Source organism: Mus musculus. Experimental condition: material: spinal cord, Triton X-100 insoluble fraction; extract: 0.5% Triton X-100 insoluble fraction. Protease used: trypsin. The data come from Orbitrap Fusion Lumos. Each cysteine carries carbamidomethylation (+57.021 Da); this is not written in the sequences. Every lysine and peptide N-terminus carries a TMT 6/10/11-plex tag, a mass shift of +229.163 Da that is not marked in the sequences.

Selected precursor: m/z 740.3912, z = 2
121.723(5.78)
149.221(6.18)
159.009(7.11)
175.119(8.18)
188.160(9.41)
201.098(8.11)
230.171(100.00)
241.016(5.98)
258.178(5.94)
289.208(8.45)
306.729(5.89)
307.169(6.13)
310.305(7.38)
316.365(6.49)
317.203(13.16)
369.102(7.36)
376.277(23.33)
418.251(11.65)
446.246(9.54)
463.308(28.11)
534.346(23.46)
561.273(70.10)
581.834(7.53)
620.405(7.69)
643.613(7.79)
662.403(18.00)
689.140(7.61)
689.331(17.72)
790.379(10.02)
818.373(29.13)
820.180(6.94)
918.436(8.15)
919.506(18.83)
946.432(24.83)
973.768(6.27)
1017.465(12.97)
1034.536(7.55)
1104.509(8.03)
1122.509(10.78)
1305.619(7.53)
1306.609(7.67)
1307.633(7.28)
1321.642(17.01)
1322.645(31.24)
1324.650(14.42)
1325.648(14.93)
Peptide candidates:
  SEDQEQASK, probability 0.99
PTMs: only the fixed ones | Formula: C55[13C]8H104N14[15N]2O24 | Monoisotopic mass: 1478.7618 Da | Intensity explained: 64% | Source protein: Ankyrin-1 (Ank1, Q02357) | Stretches of unproven order: none
Annotated peaks:
230.17,cleaved tag
289.21,a1
317.20,b1
376.28,y1
418.25,a2
446.25,b2
463.31,y2
534.35,y3
561.27,b3
662.40,y4
689.33,b4
790.38,a5
818.37,b5
918.44,a6
919.51,y6
946.43,b6
1017.47,b7
1034.54,y7
1104.51,b8